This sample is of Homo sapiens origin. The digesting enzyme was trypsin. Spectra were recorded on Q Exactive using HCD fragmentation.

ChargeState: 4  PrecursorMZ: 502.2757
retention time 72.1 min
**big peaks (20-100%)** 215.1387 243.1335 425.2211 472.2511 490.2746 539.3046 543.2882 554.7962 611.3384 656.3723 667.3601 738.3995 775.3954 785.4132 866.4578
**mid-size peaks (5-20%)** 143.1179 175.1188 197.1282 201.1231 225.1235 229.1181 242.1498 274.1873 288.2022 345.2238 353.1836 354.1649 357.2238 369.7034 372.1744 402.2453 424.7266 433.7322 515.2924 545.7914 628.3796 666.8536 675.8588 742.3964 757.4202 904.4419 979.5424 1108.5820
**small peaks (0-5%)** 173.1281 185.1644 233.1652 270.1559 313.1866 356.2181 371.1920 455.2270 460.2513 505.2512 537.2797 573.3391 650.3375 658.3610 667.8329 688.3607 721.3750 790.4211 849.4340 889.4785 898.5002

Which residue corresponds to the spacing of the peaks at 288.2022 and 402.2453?
A residue mass of 114.0429, that of asparagine (N), matches the observed gap of 114.0431.

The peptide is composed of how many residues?
17 amino acid residues.

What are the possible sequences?
RTVN[Deamidated]ALEIELQAQHNLR
Conf.: 99%
Alternatives: none close

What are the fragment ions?
173.1281 = internal TV-CO, 175.1188 = y1, 201.1231 = internal TV, 215.1387 = internal LE-CO, 225.1235 = internal LE-H2O, 242.1498 = internal LQ, 243.1335 = internal LE, 270.1559 = y4 2+, 288.2022 = y2, 313.1866 = internal LQA, 353.1836 = internal ELQ-H2O, 354.1649 = internal EIE-H2O, 356.2181 = internal LEI, 357.2238 = b3, 369.7034 = y6 2+, 371.1920 = internal ELQ, 372.1744 = internal EIE, 402.2453 = y3, 425.2211 = y7-NH3 2+, 433.7322 = y7 2+, 455.2270 = b4-NH3, 472.2511 = b4, 490.2746 = y8 2+, 515.2924 = a5, 539.3046 = y4, 543.2882 = b5, 545.7914 = y9-H2O 2+, 554.7962 = y9 2+, 611.3384 = y10 2+, 628.3796 = a6, 650.3375 = y5-NH3, 656.3723 = b6, 666.8536 = y11-H2O 2+, 667.3601 = y5, 675.8588 = y11 2+, 721.3750 = y6-NH3, 738.3995 = y6, 757.4202 = a7, 785.4132 = b7, 849.4340 = y7-NH3, 866.4578 = y7, 898.5002 = b8, 979.5424 = y8, 1108.5820 = y9

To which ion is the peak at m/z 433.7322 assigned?
Ion y7 2+ is the peak at m/z 433.7322: the last 7 residues (QAQHNLR), charge 2+.